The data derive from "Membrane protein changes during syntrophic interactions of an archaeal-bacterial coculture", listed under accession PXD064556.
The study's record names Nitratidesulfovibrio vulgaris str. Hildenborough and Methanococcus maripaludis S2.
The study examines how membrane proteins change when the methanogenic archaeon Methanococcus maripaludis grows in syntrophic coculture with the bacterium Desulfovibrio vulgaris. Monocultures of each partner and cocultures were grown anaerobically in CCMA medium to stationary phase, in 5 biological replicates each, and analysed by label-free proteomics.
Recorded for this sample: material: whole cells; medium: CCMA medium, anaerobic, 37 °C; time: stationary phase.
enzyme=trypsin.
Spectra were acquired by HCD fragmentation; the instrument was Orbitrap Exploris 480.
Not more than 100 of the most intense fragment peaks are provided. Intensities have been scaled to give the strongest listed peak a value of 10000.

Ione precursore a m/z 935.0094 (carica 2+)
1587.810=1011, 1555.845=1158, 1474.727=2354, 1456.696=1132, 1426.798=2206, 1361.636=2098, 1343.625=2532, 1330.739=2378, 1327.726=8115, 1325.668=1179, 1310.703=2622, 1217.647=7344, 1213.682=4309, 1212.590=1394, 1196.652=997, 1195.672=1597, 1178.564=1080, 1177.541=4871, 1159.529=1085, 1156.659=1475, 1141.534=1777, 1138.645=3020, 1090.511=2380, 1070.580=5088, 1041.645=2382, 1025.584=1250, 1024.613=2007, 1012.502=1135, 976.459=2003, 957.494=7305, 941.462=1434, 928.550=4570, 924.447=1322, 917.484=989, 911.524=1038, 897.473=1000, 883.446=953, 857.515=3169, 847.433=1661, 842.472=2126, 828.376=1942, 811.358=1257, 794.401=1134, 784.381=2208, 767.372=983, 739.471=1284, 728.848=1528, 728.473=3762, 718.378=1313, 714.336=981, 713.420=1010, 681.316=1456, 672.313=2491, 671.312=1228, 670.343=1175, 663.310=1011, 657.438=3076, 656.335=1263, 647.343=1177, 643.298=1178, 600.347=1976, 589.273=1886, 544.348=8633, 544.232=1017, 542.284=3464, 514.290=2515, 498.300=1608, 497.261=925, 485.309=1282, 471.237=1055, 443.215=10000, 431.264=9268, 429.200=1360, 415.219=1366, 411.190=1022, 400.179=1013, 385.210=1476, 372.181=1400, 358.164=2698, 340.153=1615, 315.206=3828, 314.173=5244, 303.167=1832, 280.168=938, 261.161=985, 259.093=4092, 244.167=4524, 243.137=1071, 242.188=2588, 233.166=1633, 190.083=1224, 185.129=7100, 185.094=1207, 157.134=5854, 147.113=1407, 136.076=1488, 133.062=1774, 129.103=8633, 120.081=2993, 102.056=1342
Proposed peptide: ALEEVNGDLAEAILKLGN, confident
Modifications: none | Monoisotopic mass: 1867.9891 Da | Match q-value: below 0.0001 | Source protein: Nascent polypeptide-associated complex protein (nac, Q6M0I0) | Residues: 109-126 | Measured neutral mass: 1868.004 Da
Identified fragments:
102.056,imm(E)
133.062,y1
157.134,a2
185.129,b2
190.083,y2
243.137,internal-LE
259.093,internal-EE
303.167,y3
314.173,b3
340.153,internal-EEV-H2O
358.164,internal-EEV
372.181,internal-LEE
385.210,internal-LAEA
415.219,a4
429.200,internal-DLAE
431.264,y4
443.215,b4
514.290,a5
542.284,b5
544.348,y5
656.335,b6
657.438,y6
728.473,y7
811.358,b8-NH3
828.376,b8
857.515,y8
911.524,y9-NH3
924.447,b9-NH3
928.550,y9
941.462,b9
1012.502,b10
1024.613,y10-NH3
1041.645,y10
1138.645,y11-H2O
1141.534,b11
1156.659,y11
1195.672,y12-H2O
1196.652,y12-NH3
1212.590,b12
1213.682,y12
1310.703,y13-NH3
1325.668,b13
1327.726,y13
1426.798,y14
1555.845,y15
Probable second peptide in the scan: KIFEEAEENSPSIIFIDEIDAVAPK (3+, m/z 935.49): y1 147.113, b2 242.188, y2 244.167, y3 315.206, y5 485.309, b5 647.343, y7 713.420, b6 718.378, y8 842.472, y9 957.494, y10 1070.580, b9 1090.511, b10 1177.541, y11 1217.647, y12 1330.739, b12 1361.636